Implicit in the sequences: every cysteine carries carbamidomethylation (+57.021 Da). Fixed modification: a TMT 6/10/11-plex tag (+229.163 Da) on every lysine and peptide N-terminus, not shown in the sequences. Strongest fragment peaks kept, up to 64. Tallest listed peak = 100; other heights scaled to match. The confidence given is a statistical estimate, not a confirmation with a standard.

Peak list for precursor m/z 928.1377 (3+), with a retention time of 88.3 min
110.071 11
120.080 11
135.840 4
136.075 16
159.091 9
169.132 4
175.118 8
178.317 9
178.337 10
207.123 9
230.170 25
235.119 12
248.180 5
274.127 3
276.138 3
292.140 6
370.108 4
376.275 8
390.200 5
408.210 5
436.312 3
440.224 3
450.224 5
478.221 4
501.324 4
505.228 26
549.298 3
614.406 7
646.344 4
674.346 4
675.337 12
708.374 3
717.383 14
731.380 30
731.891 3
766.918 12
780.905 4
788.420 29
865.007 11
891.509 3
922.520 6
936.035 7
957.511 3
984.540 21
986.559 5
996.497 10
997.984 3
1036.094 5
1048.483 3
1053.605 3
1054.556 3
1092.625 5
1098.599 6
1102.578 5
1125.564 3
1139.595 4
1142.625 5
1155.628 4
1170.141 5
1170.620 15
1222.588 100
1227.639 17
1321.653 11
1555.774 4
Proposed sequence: CN[Deamidated]GLLPVWGPHVPESAFATCLAR - 99%
Elemental formula: C122[13C]4H193N32[15N]O34S2; Error: -0.8 ppm; Intensity explained: 67%; Backbone bonds with an ion: 11 of 22; From protein: E3 ubiquitin-protein ligase UBR4 (UBR4, Q5T4S7)
Peaks accounted for:
110.071 imm. H
120.080 imm. F
159.091 imm. W
175.118 y1+
207.123 internal PH-CO
230.170 whole tag
235.119 internal PH
292.140 internal GPH
390.200 b1+
478.221 internal WGPH
505.228 b2+
674.346 internal PVWGPH
675.337 b4+
731.380 b11++
780.905 b12++
788.420 b5+
984.540 b7+
996.497 y9+
1054.556 y19++
1102.578 y20-NH3++
1139.595 y21++
1142.625 a8+
1170.620 b8+
1222.588 y11+
1227.639 b9+
1321.653 y12+
1555.774 y14+

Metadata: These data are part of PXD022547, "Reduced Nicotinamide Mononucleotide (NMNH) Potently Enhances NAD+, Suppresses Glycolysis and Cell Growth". Sampled organism(s): Homo sapiens. The sample: material: cultured cells. Protease for the digest: trypsin. Spectra were acquired by HCD fragmentation; the instrument was Orbitrap Fusion Lumos.